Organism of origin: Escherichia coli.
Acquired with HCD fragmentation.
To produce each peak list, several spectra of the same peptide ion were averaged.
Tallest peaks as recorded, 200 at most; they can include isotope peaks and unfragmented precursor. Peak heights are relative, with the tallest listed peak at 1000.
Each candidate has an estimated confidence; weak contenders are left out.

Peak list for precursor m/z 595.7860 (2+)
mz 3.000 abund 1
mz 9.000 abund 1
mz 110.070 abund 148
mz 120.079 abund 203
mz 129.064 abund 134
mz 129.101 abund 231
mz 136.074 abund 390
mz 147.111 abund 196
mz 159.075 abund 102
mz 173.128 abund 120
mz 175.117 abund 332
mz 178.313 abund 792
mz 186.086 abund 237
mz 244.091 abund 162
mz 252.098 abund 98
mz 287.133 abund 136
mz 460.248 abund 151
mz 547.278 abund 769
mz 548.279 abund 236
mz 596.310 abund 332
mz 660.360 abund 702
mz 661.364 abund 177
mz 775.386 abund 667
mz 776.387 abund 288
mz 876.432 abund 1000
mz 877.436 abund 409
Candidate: AGGETDLSDAVR [high]
PTMs: none
Explained intensity: 66%
Bonds covered: 8 of 11
Source protein: Fructose-bisphosphate aldolase class 1 (fbaB, P0A991)
Species: Escherichia coli
Stretches of unproven order: A1-G2, D9-V11
Identified fragments: 129.064: b2 | 175.117: y1 | 186.086: b3 | 244.091: int GGE | 460.248: y4 | 547.278: y5 | 548.279: y5+i | 660.360: y6 | 661.364: y6+i | 775.386: y7 | 776.387: y7+i | 876.432: y8 | 877.436: y8+i